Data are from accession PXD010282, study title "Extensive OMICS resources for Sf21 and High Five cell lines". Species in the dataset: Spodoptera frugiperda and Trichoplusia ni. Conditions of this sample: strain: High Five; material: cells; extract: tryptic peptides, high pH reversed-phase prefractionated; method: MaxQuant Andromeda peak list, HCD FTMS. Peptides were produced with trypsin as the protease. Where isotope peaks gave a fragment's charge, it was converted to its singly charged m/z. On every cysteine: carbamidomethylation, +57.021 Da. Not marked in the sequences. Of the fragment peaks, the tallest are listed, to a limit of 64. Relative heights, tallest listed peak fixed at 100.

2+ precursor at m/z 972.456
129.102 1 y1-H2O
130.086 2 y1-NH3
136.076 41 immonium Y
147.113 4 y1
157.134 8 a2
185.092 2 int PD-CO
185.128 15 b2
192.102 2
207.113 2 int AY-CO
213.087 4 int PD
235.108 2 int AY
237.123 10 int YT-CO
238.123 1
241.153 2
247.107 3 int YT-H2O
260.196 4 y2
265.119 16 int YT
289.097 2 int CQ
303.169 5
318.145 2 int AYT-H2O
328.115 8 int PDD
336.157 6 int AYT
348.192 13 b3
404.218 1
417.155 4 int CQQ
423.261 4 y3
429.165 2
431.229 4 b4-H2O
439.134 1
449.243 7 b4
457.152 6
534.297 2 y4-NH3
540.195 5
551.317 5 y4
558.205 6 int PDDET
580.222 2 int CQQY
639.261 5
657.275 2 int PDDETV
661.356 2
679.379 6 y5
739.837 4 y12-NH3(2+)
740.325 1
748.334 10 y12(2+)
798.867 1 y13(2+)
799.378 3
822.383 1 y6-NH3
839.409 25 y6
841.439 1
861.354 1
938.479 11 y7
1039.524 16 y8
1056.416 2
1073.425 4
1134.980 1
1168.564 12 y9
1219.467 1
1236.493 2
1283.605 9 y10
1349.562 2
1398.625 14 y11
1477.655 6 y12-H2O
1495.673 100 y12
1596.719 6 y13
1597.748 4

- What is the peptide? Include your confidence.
  LAYTPDDETVCQQYLK (almost certain, 99%)

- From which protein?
  Solute carrier family 12 member 9 (LOC113496262, A0A7E5VSC7, Trichoplusia ni), residues 895 to 910.